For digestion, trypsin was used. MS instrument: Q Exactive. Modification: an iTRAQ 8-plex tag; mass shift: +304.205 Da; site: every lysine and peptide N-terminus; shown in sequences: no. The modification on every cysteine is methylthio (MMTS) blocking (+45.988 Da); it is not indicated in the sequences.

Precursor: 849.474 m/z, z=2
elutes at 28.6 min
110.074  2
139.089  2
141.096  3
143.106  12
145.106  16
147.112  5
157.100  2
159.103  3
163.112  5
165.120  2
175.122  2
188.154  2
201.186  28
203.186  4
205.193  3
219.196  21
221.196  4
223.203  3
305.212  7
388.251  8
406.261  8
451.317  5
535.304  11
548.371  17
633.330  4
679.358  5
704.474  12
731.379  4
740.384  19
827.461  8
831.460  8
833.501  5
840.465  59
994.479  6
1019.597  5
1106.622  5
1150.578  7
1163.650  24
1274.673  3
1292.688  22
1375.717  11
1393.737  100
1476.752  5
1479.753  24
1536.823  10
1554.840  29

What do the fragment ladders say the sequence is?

In neutral form, the 2+ precursor at m/z 849.474 has a mass of 1696.933 Da.

y series, read from the C-terminus, beginning at water plus a proton (19.018):
y1 451.317: +432.299 = K(+304.21)
y2 548.371: +97.054 = P
y3 704.474: +156.103 = R
y5 1019.597: +315.123 = possibly E + W (order not shown)
y6 1106.622: +87.025 = S
y7 1163.650: +57.028 = G
y8 1292.688: +129.038 = E
How far from the last y ion to MH+? 405.25 = T with the terminal +304.21

From a start of one proton (1.007), the b ions read from the N-terminal end:
b1 406.261: +405.254 = T with the terminal +304.21
b2 535.304: +129.043 = E
b4 679.358: +144.054 = possibly G + S (order not shown)
b6 994.479: +315.121 = possibly E + W (order not shown)
b7 1150.578: +156.099 = R
Delta (MH+ - H2O - last b): 529.35 = possibly K(+304.21) + P (order not shown)

Sequence with mass gaps: TEGS{315.121}RPK.

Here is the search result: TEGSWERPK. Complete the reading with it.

WE weighs 315.122, for the gap of 315.121.
Its calculated mass is 1696.936 Da, and the precursor gives 1696.933.

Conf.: 0.99
Peak assignments:
y(1): 451.317
y(2): 548.371
y(3): 704.474
y(5): 1019.597
y(6): 1106.622
y(7): 1163.650
y(8): 1292.688
b(1): 406.261
b(2): 535.304
b(4): 679.358
b(6): 994.479
b(7): 1150.578
y(8)-H2O: 1274.673
prec-H2O^2: 840.465
whole tag: 305.212